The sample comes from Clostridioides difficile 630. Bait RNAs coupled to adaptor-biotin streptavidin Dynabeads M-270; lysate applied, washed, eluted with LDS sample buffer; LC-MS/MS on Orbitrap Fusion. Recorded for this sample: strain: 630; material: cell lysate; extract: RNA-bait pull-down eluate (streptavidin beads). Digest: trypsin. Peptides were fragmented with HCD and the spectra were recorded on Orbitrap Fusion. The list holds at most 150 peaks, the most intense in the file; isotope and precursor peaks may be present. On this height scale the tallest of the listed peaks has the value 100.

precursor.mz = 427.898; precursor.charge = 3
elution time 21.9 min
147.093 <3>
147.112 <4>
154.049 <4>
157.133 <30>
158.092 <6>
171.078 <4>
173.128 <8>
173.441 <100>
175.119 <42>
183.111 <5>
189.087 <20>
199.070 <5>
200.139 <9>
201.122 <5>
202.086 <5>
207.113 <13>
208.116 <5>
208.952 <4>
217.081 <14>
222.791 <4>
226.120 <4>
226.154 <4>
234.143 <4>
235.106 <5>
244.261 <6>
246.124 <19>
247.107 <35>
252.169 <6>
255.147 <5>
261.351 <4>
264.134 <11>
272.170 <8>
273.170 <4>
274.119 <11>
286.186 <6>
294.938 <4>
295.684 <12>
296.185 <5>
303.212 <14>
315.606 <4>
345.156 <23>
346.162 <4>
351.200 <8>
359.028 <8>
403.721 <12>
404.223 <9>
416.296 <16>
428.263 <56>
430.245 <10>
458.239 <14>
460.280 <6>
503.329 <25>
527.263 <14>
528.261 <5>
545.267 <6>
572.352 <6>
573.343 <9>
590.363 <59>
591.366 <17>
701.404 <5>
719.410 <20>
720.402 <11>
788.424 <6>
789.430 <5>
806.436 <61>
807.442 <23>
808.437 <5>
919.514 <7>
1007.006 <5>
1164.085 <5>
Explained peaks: 158.09 y1-17; 173.13 int(IS-28); 175.12 y1; 183.11 int(IS-18); 189.09 int(SE-28); 199.07 int(SE-18); 200.14 y3-17^2; 201.12 int(IS); 207.11 int(YA-28); 208.12 int(YA-28)+i; 217.08 int(SE); 235.11 int(YA); 252.17 y4^2; 264.13 a2; 274.12 b2-18; 286.19 y2-17; 295.68 y5^2; 296.19 y5^2+i; 303.21 y2; 345.16 b3-18; 346.16 b3-18+i; 351.20 y6-18^2; 403.72 y7^2; 404.22 y7^2+i; 416.30 y3; 458.24 b4-18; 503.33 y4; 545.27 b5-18; 572.35 y5-18; 573.34 y5-17; 590.36 y5; 591.37 y5+i; 701.40 y6-18; 719.41 y6; 788.42 y7-18; 789.43 y7-18+i; 806.44 y7; 807.44 y7+i; 919.51 y8
Putative peptide: QYAISESSLKR (99%)
Elemental formula: C55H92N16O19
Monoisotopic mass: 1280.6725 Da
Share of listed intensity explained: 58%
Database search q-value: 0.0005
Organism: Clostridioides difficile
Precursor neutral mass: 1280.672 Da
Stretches of unproven order: Q1-A3